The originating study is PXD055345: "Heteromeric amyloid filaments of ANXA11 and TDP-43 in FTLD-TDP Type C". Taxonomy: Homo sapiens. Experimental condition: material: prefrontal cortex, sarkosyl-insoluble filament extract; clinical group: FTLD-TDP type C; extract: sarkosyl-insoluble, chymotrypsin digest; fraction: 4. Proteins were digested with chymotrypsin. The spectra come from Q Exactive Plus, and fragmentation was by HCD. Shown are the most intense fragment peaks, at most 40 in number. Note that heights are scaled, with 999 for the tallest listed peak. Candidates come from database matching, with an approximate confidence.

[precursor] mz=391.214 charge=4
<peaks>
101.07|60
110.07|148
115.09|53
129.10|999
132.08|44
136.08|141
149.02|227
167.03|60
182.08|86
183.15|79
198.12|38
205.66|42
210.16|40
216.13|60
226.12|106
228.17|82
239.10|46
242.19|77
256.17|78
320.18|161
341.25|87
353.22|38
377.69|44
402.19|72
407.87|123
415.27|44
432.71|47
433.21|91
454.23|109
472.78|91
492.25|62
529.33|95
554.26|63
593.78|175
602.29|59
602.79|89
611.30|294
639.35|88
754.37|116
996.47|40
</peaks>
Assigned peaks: 182.08 = y1 +Y, 239.10 = y2 +G, 454.23 = y4 +SK, 639.35 = y6 +GK, 320.18 = y6^2, 754.37 = y7 +N(deam), 377.69 = y7^2, 996.47 = y9 +NQ, 611.30 = y11^2 +PQ, 407.87 = y11^3, 242.19 = b2 +IK, 341.25 = b3 +V, 432.71 = y8-H2O^2, 433.21 = y8-NH3^2, 554.26 = y10-NH3^2, 602.29 = y11-H2O^2, 602.79 = y11-NH3^2, 101.07 = imm. Q, 136.08 = imm. Y
Best candidate: IKVPQNQN(deam)GKSKGY (0.99)
Modified residues: deamidation on N8
Chemical formula: C68H112N20O22
Calculated mass: 1560.8260 Da
Species: Homo sapiens
Observed mass: 1560.827 Da